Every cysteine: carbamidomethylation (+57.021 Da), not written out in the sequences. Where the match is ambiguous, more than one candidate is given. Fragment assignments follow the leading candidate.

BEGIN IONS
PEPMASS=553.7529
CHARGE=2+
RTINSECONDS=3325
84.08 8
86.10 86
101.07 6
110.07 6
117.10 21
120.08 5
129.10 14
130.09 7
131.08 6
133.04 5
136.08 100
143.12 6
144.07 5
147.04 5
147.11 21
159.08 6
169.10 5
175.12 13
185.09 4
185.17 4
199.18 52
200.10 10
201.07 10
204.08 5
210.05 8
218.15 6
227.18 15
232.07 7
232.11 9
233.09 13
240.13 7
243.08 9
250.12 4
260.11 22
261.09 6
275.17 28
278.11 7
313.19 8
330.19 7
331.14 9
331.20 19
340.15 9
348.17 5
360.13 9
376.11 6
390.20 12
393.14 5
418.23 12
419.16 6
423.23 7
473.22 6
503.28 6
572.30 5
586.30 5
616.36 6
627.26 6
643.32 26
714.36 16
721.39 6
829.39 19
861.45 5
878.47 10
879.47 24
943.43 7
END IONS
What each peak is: 175.12 = y1, 423.23 = y3, 586.30 = y4, 643.32 = y5, 714.36 = y6, 829.39 = y7, 943.43 = y8, 278.11 = b2, 393.14 = b3, 260.11 = b2-H2O, 261.09 = b2-NH3, 376.11 = b3-NH3, 250.12 = a2, 120.08 = imm(F), 136.08 = imm(Y)
Rank 1: YNDAGYTFR (confidence 0.90)
Mods: none
Precursor mass error: +7.6 ppm
Share of listed intensity explained: 31%
Bond coverage: 7 of 8
Protein match: Large ribosomal subunit protein mL51 (mrpl-51, Q22438)
Protein positions: 41-49
Precursor neutral mass: 1105.491 Da
Order not fixed by the main ion series: T7-F8

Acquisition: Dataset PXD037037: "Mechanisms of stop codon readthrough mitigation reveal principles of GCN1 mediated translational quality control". The study's record names Caenorhabditis elegans and Homo sapiens. The enzyme used for digestion was trypsin. Acquisition details: instrument Q Exactive HF, fragmentation HCD.